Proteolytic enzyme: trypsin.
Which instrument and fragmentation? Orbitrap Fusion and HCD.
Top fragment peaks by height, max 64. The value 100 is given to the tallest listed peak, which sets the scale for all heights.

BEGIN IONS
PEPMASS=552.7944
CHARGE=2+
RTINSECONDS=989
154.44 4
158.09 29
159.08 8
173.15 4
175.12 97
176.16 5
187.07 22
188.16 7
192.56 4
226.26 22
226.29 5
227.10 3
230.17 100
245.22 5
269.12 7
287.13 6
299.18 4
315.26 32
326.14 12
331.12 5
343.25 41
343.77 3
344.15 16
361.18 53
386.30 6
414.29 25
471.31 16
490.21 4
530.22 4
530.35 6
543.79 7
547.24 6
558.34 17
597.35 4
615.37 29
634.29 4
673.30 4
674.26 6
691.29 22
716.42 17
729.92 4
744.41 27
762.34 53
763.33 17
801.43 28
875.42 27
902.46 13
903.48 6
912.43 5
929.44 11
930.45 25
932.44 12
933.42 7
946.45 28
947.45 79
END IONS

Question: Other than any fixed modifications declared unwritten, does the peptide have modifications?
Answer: Yes, list a TMT 6/10/11-plex tag on the N-terminus.

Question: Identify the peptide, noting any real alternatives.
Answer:
- [TMT6plex]-LAGSGEGER 99%

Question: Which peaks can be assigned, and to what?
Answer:
  158.09 y1-NH3
  159.08 internal GE-CO
  175.12 y1
  187.07 internal GE
  230.17 intact tag
  287.13 y2-NH3
  315.26 a1
  331.12 internal GSGE
  343.25 b1
  344.15 y3-NH3
  361.18 y3
  386.30 a2
  414.29 b2
  471.31 b3
  530.22 y5-NH3
  530.35 a4
  543.79 parent-H2O^2
  547.24 y5
  558.34 b4
  597.35 b5-H2O
  615.37 b5
  691.29 y7
  744.41 b6
  762.34 y8
  801.43 b7

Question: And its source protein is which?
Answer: Geranylgeranyl transferase type-1 subunit beta (PGGT1B, P53609), residues 9 to 17.

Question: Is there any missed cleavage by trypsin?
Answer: Count: 0.